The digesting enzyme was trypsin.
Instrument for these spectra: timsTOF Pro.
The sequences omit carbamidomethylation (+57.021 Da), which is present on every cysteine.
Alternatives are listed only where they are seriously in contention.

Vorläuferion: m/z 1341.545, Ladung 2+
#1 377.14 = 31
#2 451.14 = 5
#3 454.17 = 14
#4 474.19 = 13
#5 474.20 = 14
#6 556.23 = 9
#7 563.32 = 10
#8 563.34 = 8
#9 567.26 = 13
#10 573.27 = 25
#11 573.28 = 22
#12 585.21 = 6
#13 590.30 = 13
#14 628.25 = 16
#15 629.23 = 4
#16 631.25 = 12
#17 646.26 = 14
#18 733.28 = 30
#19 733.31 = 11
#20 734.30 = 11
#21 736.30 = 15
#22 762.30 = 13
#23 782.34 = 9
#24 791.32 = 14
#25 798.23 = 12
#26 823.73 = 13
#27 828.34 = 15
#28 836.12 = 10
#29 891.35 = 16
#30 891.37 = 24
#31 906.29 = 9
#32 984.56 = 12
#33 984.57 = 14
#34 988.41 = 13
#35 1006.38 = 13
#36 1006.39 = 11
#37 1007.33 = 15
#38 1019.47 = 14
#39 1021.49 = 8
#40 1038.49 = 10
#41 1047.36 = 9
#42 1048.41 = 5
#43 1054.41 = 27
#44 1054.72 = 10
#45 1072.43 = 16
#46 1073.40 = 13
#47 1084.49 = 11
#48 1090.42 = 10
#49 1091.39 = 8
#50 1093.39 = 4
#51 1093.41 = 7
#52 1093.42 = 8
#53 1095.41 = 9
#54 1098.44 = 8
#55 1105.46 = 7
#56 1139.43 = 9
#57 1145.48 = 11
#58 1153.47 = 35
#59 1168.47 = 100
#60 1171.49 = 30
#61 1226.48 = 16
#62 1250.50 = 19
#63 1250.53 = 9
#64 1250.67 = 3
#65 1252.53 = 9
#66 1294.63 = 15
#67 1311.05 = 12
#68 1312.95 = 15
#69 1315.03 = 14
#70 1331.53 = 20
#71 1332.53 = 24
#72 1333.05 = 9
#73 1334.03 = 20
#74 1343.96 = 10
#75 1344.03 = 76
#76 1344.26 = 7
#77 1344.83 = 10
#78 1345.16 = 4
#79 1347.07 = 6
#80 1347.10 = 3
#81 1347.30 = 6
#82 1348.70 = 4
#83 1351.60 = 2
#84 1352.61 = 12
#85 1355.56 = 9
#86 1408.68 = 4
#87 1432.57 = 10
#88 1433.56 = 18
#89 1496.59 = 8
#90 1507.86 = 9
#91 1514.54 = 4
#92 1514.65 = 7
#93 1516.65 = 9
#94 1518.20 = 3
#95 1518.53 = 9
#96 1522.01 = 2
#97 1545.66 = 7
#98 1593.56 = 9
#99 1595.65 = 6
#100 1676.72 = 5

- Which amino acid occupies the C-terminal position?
  It is lysine (K).

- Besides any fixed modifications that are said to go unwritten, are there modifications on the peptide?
  Yes (oxidation on M21).

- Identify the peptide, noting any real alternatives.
  DFNPVCGTDMITYPNECTLCM[+15.9949]K (0.99)

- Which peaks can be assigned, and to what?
  454.17: y3, 567.26: y4, 828.34: y6, 1168.47: y9, 1331.53: y10, 1432.57: y11, 1545.66: y12, 1676.72: y13, 1153.47: y19 2+, 377.14: b3, 474.20: b4, 573.27: b5, 733.28: b6, 891.37: b8, 1006.39: b9, 1250.53: b11, 1514.65: b13, 1054.41: y8-NH3, 556.23: b5-NH3, 1496.59: b13-H2O, 1332.53: p-H2O 2+, 1333.05: p-NH3 2+

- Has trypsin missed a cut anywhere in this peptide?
  No site was missed.

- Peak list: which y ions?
  y3, y4, y6, y9, y10, y11, y12, y13 and y19.

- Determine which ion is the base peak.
  m/z 1168.47 represents y9, namely the last 9 residues (PNECTLCMK), charge 1+.